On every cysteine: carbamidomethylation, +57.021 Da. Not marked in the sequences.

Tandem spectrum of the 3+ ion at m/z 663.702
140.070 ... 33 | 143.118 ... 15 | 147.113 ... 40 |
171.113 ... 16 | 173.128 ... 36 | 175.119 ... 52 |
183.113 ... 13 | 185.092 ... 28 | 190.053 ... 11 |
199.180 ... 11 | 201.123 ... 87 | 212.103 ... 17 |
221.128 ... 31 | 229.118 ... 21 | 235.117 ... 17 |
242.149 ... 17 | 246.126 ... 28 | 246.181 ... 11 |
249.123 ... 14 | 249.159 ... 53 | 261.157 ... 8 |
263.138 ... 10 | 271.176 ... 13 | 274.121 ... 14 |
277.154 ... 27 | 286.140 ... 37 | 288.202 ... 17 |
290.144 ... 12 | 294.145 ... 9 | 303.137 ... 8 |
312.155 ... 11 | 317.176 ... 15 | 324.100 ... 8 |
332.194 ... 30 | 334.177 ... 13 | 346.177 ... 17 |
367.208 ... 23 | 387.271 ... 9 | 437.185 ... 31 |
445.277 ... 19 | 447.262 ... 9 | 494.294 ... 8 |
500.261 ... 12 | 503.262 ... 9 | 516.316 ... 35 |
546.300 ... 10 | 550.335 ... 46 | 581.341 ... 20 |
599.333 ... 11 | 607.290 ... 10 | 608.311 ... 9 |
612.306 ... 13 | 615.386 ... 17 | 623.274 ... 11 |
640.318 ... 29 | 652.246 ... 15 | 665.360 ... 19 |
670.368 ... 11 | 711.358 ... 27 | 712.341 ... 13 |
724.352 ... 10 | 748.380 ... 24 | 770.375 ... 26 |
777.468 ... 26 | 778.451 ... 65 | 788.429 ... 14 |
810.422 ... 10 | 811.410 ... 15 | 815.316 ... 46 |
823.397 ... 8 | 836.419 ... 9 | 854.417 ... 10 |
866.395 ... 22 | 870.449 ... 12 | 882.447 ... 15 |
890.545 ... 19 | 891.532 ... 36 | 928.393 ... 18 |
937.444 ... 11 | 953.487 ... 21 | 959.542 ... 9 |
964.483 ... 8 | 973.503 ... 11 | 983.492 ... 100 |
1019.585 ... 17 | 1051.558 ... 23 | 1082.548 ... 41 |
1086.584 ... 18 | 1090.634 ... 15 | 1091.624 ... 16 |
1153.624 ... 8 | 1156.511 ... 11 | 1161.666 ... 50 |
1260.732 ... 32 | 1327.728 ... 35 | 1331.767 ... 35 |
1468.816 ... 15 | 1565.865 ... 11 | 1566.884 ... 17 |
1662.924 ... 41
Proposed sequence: QTPPPHAVAAELNIYVIR
Posterior probability: 99%
Explained intensity: 29%
Bonds covered: 14 of 17
Source protein: DUF3421 domain-containing protein (G4V6M3)
Precursor neutral mass: 1988.084 Da
Fragment ions:
| m/z | ion |
|---|---|
| 175.119 | y1 |
| 212.103 | b2-H2O |
| 242.149 | internal-AVA |
| 271.176 | y2-NH3 |
| 288.202 | y2 |
| 387.271 | y3 |
| 500.261 | internal-PPPHA |
| 503.262 | b5-H2O |
| 550.335 | y4 |
| 581.341 | y10^2+ |
| 599.333 | internal-PPPHAV |
| 640.318 | b6-H2O |
| 711.358 | b7-H2O |
| 712.341 | b7-NH3 |
| 777.468 | y6 |
| 810.422 | b8-H2O |
| 811.410 | b8-NH3 |
| 882.447 | b9-NH3 |
| 890.545 | y7 |
| 953.487 | b10-NH3 |
| 1019.585 | y8 |
| 1090.634 | y9 |
| 1161.666 | y10 |
| 1260.732 | y11 |
| 1331.767 | y12 |
| 1468.816 | y13 |
| 1565.865 | y14 |
| 1662.924 | y15 |

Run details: The sample was sourced from Schistosoma mansoni. The sample: material: male head; time: adult, 45 days after mouse infection; sex: male. Protein digestion was performed with trypsin.